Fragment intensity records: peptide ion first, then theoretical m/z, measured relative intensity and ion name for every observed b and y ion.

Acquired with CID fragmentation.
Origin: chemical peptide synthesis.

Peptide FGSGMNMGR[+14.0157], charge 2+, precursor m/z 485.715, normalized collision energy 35
- [189.1346,28%] y1
- [205.0972,49%] b2
- [246.1561,49%] y2
- [292.1292,38%] b3
- [311.6436,8%] y5 2+
- [340.1544,8%] y6 2+
- [349.1506,12%] b4
- [377.1966,46%] y3
- [383.6704,92%] y7 2+
- [412.1811,34%] y8 2+
- [480.1911,11%] b5
- [491.2395,64%] y4
- [594.2341,8%] b6
- [622.2800,57%] y5
- [679.3015,93%] y6
- [725.2745,8%] b7
- [766.3334,100%] y7
- [782.2960,22%] b8
- [823.3549,51%] y8

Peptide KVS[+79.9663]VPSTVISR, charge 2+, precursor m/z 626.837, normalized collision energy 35
- [228.1707,8%] b2
- [262.1510,4%] y2
- [375.2350,4%] y3
- [380.2216,3%] y7 2+
- [395.1690,2%] b3
- [429.7558,1%] y8 2+
- [474.3035,1%] y4
- [494.2374,3%] b4
- [539.7808,1%] b10 2+
- [562.7892,4%] y10 2+
- [575.3511,2%] y5
- [591.2902,2%] b5
- [662.3832,2%] y6
- [759.4359,100%] y7
- [858.5043,26%] y8
- [878.4383,2%] b8
- [991.5224,2%] b9
- [1025.5027,8%] y9
- [1124.5712,2%] y10

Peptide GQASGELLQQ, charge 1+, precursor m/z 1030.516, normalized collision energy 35
- [388.2191,5%] y3
- [501.3031,11%] y4
- [530.2205,3%] b6
- [630.3457,1%] y5
- [643.3046,23%] b7
- [687.3672,7%] y6
- [756.3887,87%] b8
- [774.3992,15%] y7
- [845.4363,22%] y8
- [884.4472,100%] b9

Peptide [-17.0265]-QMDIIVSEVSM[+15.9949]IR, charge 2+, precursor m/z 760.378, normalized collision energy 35
- [243.0798,3%] b2
- [288.2030,22%] y2
- [358.1067,3%] b3
- [435.2384,20%] y3
- [468.7446,1%] y8 2+
- [471.1908,30%] b4
- [522.2704,46%] y4
- [525.2866,2%] y9 2+
- [581.8287,3%] y10 2+
- [584.2748,65%] b5
- [621.3389,26%] y5
- [639.3421,11%] y11 2+
- [683.3433,68%] b6
- [704.8624,5%] y12 2+
- [750.3815,32%] y6
- [770.3753,4%] b7
- [837.4135,100%] y7
- [899.4179,4%] b8
- [936.4819,57%] y8
- [998.4863,39%] b9
- [1049.5659,30%] y9
- [1085.5183,17%] b10
- [1162.6500,1%] y10
- [1232.5537,6%] b11
- [1277.6770,4%] y11
- [1345.6378,39%] b12

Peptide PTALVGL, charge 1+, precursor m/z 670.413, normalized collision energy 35
- [199.1077,1%] b2
- [270.1448,11%] b3
- [288.1918,2%] y3
- [383.2289,46%] b4
- [401.2758,3%] y4
- [472.3130,4%] y5
- [482.2973,100%] b5
- [539.3188,31%] b6
- [573.3607,1%] y6

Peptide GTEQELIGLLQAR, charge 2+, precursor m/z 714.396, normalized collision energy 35
- [246.1561,8%] y2
- [374.2146,26%] y3
- [416.1776,1%] b4
- [487.2987,44%] y4
- [545.2202,4%] b5
- [570.8404,2%] y10 2+
- [600.3828,16%] y5
- [635.3617,2%] y11 2+
- [657.4042,100%] y6
- [658.3043,43%] b6
- [770.4883,30%] y7
- [771.3883,59%] b7
- [828.4098,11%] b8
- [883.5724,13%] y8
- [941.4938,29%] b9
- [1012.6149,7%] y9
- [1054.5779,21%] b10
- [1140.6736,2%] y10
- [1182.6365,10%] b11
- [1253.6736,5%] b12

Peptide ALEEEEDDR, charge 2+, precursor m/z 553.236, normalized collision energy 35
- [175.1190,7%] y1
- [185.1284,30%] b2
- [267.6114,1%] y4 2+
- [290.1459,20%] y2
- [314.1711,17%] b3
- [332.1327,6%] y5 2+
- [405.1729,25%] y3
- [443.2137,27%] b4
- [461.1752,50%] y7 2+
- [517.7173,19%] y8 2+
- [534.2155,61%] y4
- [572.2562,16%] b5
- [663.2580,52%] y5
- [701.2988,11%] b6
- [792.3006,69%] y6
- [816.3257,16%] b7
- [921.3432,100%] y7
- [931.3527,5%] b8

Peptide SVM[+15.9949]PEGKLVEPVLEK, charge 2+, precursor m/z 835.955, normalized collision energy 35
- [276.1554,6%] y2
- [334.1431,11%] b3
- [389.2395,12%] y3
- [407.2395,1%] y7 2+
- [429.7231,3%] b8 2+
- [431.1959,2%] b4
- [479.2573,3%] b9 2+
- [488.3079,2%] y4
- [527.8290,4%] y9 2+
- [543.7786,3%] b10 2+
- [556.3397,6%] y10 2+
- [560.2385,8%] b5
- [585.3607,77%] y5
- [592.3050,3%] b11 2+
- [617.2599,4%] b6
- [620.8610,3%] y11 2+
- [641.8392,3%] b12 2+
- [669.3874,78%] y12 2+
- [698.3812,6%] b13 2+
- [714.4033,33%] y6
- [742.9051,97%] y13 2+
- [745.3549,9%] b7
- [762.9025,6%] b14 2+
- [792.4393,14%] y14 2+
- [813.4716,50%] y7
- [858.4390,9%] b8
- [926.5557,38%] y8
- [957.5074,19%] b9
- [1054.6506,14%] y9
- [1086.5499,44%] b10
- [1111.6721,36%] y10
- [1183.6028,3%] b11
- [1240.7147,7%] y11
- [1282.6711,11%] b12
- [1337.7675,100%] y12
- [1395.7552,14%] b13
- [1484.8029,2%] y13
- [1524.7979,8%] b14

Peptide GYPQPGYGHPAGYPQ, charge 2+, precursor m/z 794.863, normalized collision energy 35
- [244.1292,3%] y2
- [446.2034,2%] b4
- [572.2645,2%] y11 2+
- [632.3038,4%] y6
- [673.3016,1%] b13 2+
- [684.8202,100%] y13 2+
- [721.8280,5%] b14 2+
- [763.3409,6%] b7
- [766.3519,2%] y14 2+
- [769.3628,1%] y7
- [826.3842,4%] y8
- [957.4213,3%] b9
- [989.4476,1%] y9
- [1046.4690,1%] y10
- [1125.5112,4%] b11
- [1143.5217,30%] y11
- [1345.5961,8%] b13

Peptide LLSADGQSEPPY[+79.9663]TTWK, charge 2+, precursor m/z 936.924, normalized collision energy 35
- [434.2398,2%] y3
- [500.2715,2%] b5
- [535.2875,4%] y4
- [685.3515,3%] b7
- [772.3835,2%] b8
- [780.3243,2%] y13 2+
- [823.8403,5%] y14 2+
- [875.3699,3%] y6
- [901.4261,28%] b9
- [972.4227,100%] y7
- [998.4789,1%] b10
- [1101.4652,3%] y8
- [1188.4973,12%] y9
- [1338.5613,3%] b12
- [1373.5773,7%] y11
- [1439.6090,1%] b13
- [1488.6042,3%] y12

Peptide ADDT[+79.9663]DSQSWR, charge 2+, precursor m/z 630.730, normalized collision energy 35
- [187.0713,2%] b2
- [302.0983,12%] b3
- [332.1641,2%] y5 2+
- [361.1983,48%] y2
- [389.6776,1%] y6 2+
- [448.2303,100%] y3
- [480.1846,8%] y7 2+
- [483.1123,4%] b4
- [537.6981,23%] y8 2+
- [576.2889,39%] y4
- [595.2115,23%] y9 2+
- [598.1392,95%] b5
- [663.3209,69%] y5
- [685.1713,19%] b6
- [778.3478,28%] y6
- [813.2299,17%] b7
- [900.2618,10%] b8
- [959.3619,12%] y7
- [1074.3888,6%] y8
- [1086.3412,9%] b9

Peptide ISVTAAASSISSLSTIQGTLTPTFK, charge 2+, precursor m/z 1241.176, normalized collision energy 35
- [395.2289,2%] y3
- [401.2395,2%] b4
- [492.2816,52%] y4
- [543.3137,2%] b6
- [593.3293,23%] y5
- [614.3508,5%] b7
- [647.3561,2%] y12 2+
- [701.3828,2%] b8
- [706.4134,12%] y6
- [747.4141,9%] y14 2+
- [788.4149,4%] b9
- [790.9302,2%] y15 2+
- [807.4611,10%] y7
- [847.4722,5%] y16 2+
- [864.4825,51%] y8
- [890.9882,3%] y17 2+
- [901.4989,7%] b10
- [934.5042,7%] y18 2+
- [970.0228,3%] y19 2+
- [988.5309,7%] b11
- [992.5411,79%] y9
- [1005.5413,3%] y20 2+
- [1041.0599,4%] y21 2+
- [1075.5630,6%] b12
- [1091.5837,9%] y22 2+
- [1105.6252,39%] y10
- [1141.1179,4%] y23 2+
- [1184.6339,11%] y24 2+
- [1188.6471,18%] b13
- [1206.6729,51%] y11
- [1275.6791,12%] b14
- [1293.7048,100%] y12
- [1376.7268,4%] b15
- [1406.7889,28%] y13
- [1489.8108,15%] b16
- [1493.8210,26%] y14
- [1580.8530,49%] y15
- [1617.8694,18%] b17
- [1674.8909,2%] b18
- [1693.9371,14%] y16
- [1775.9385,6%] b19
- [1780.9691,10%] y17
- [1868.0011,12%] y18
- [1889.0226,15%] b20
- [1939.0382,5%] y19
- [1990.0703,30%] b21